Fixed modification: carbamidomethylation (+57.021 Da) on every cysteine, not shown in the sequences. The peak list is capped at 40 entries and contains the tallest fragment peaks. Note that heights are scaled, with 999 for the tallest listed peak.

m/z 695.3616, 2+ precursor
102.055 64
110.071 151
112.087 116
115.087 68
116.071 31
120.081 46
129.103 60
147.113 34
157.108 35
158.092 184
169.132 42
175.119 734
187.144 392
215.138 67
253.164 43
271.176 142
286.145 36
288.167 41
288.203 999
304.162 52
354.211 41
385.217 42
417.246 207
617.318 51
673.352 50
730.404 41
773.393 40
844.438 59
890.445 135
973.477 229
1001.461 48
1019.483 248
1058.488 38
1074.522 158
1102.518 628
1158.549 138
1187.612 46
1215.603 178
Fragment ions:
175.119 y1
288.203 y2
417.246 y3
617.318 y5
730.404 y6
890.445 y7
1019.483 y8
215.138 b2
773.393 b6
844.438 b7
973.477 b8
1102.518 b9
1215.603 b10
157.108 y1-H2O
158.092 y1-NH3
271.176 y2-NH3
1001.461 y8-H2O
1158.549 y9-NH3
354.211 b3-NH3
187.144 a2
1074.522 a9
1187.612 a10
102.055 imm E
112.087 imm R-NH3
Call: TLRECLAEELR (prob. 99%)
Calculated monoisotopic mass: 1388.7082 Da; Share of listed intensity explained: 87%; Backbone bonds with an ion: 9 of 10; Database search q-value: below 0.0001; Observed mass: 1388.709 Da

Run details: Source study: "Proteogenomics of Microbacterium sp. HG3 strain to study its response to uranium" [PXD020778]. Derived from Microbacterium sp. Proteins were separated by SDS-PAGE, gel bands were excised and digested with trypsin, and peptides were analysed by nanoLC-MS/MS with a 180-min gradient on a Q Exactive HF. Enzymatic digestion was performed using trypsin. Source instrument: Q Exactive HF.